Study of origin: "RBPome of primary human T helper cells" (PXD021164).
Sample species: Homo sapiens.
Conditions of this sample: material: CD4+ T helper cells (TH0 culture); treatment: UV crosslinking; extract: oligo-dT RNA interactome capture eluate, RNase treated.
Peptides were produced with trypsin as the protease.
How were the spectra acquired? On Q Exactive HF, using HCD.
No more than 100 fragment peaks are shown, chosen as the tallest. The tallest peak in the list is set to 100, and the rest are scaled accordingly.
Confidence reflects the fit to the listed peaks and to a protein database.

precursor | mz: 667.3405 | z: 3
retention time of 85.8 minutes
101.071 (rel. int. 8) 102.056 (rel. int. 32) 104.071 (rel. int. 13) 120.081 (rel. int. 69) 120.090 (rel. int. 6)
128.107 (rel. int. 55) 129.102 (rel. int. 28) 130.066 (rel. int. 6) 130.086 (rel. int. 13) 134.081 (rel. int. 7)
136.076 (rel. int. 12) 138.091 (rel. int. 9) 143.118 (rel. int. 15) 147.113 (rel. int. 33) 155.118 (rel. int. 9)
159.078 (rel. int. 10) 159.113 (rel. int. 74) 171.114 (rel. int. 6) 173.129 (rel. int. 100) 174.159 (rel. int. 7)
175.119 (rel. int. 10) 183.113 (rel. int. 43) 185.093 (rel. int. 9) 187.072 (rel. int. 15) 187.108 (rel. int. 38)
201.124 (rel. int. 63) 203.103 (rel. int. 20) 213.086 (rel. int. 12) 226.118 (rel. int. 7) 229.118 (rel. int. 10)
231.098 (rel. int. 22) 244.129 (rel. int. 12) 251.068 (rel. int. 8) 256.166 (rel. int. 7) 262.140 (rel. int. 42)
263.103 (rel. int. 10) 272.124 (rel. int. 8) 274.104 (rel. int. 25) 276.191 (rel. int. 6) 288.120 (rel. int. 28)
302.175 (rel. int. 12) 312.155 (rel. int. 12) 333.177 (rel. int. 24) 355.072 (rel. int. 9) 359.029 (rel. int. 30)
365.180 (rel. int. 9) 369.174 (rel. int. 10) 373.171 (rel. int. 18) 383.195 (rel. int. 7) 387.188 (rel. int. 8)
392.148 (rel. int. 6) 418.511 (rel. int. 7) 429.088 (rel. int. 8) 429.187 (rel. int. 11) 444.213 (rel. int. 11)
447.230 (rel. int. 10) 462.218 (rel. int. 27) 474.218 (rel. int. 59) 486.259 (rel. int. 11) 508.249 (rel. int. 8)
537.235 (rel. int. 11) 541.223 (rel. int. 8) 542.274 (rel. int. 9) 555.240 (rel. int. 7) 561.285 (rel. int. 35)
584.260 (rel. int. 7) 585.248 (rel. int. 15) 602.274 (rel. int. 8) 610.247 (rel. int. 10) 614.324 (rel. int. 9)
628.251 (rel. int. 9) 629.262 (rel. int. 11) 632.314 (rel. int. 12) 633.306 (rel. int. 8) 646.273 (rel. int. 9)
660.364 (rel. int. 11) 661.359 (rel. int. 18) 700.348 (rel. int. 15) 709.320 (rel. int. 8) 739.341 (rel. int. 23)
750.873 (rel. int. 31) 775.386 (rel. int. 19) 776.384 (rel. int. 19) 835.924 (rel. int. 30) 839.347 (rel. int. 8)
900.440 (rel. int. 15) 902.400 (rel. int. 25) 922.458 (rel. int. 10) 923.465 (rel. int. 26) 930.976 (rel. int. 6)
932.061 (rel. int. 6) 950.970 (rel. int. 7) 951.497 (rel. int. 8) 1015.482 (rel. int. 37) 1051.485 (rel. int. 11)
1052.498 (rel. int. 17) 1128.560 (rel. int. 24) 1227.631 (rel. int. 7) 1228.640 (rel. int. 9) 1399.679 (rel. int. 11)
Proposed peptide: VTEGLTD(cam)VILYHQPDDK [0.90]
Modified residues: carbamidomethylation on D7; Chemical formula: C88H138N22O31; Monoisotopic mass: 1998.9898 Da; Mass error: +4.9 ppm; Matched intensity: 48%; Species: Homo sapiens; Precursor neutral mass: 1999.000 Da; Residues the ladder does not order: P14-D15
Peak labels:
Imm-Q: 101.071
Imm-E: 102.056
y1-H2O: 129.102
y1-NH3: 130.086
Imm-Y: 136.076
y1: 147.113
a2: 173.129
b2-H2O: 183.113
b2: 201.124
y2-H2O: 244.129
y2: 262.140
internal-TEG: 288.120
a3: 302.175
b3-H2O: 312.155
b4-H2O: 369.174
internal-TD(cam)V: 373.171
b4: 387.188
internal-YHQ: 429.187
y4: 474.218
internal-LTD(cam)V: 486.259
y8++: 508.249
internal-LYHQ: 542.274
y5-H2O: 584.260
y5-NH3: 585.248
y5: 602.274
y10++: 614.324
y11++: 700.348
y6: 739.341
y12++: 750.873
y14++: 835.924
y15++: 900.440
y7: 902.400
y16++: 950.970
y8: 1015.482
y9: 1128.560
y10: 1227.631
y10 M+1: 1228.640
y11: 1399.679